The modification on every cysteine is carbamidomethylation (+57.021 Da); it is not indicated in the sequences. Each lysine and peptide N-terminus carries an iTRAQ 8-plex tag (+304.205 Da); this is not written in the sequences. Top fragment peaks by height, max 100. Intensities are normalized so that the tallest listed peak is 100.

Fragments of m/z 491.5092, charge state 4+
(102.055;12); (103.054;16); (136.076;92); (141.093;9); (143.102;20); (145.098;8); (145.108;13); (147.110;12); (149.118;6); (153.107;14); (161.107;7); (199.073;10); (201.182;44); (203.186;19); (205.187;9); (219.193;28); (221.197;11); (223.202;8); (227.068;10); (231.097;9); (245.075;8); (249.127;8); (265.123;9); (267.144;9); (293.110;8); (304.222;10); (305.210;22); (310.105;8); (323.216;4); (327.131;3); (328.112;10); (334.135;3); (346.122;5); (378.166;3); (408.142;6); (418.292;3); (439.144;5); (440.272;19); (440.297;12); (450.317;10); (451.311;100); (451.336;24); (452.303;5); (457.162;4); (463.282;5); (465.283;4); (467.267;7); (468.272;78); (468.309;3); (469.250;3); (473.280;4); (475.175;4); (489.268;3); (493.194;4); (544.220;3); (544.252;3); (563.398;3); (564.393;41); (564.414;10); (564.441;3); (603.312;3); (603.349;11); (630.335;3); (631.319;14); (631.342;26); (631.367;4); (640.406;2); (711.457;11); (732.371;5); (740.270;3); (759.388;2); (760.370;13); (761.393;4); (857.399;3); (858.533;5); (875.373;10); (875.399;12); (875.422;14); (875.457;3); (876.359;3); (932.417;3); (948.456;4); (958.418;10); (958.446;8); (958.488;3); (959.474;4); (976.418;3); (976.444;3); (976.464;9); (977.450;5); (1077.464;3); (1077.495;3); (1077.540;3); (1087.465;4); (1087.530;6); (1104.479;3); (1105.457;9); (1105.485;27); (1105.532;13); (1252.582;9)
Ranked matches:
1. YYEDTEFFIK (confidence 99%)
Modifications: only the fixed ones | Elemental formula: C80[13C]14H135N17[15N]2O26 | Monoisotopic mass: 1962.0236 Da | Error: -8.1 ppm | Backbone bonds with an ion: 9 of 9 | Precursor neutral mass: 1962.008 Da
Assignments: 102.055 [imm E] | 136.076 [imm Y] | 227.068 [int. ED-H2O] | 231.097 [int. TE] | 245.075 [int. ED] | 293.110 [int. YE] | 305.210 [tag ion] | 328.112 [int. EDT-H2O] | 346.122 [int. EDT] | 378.166 [int. TEF] | 408.142 [int. YED] | 440.272 [a1] | 451.311 [y1] | 468.272 [b1] | 493.194 [int. DTEF] | 564.393 [y2] | 603.349 [a2] | 631.342 [b2] | 711.457 [y3] | 732.371 [a3] | 760.370 [b3] | 857.399 [b4-H2O] | 858.533 [y4] | 875.399 [b4] | 948.456 [a5] | 958.446 [b5-H2O] | 976.464 [b5] | 1077.495 [a6] | 1087.465 [b6-H2O] | 1105.485 [b6] | 1252.582 [b7]

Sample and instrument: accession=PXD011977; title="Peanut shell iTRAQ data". Biological source: Arachis hypogaea. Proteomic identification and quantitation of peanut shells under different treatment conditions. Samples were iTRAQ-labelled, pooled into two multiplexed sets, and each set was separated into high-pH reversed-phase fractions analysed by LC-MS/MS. Experimental condition: run type: fraction series; material: shell; extract: high-pH reversed-phase peptide fraction; itraq channels: mixed treatment conditions. Proteolytic enzyme: trypsin. Instrument = TripleTOF 5600.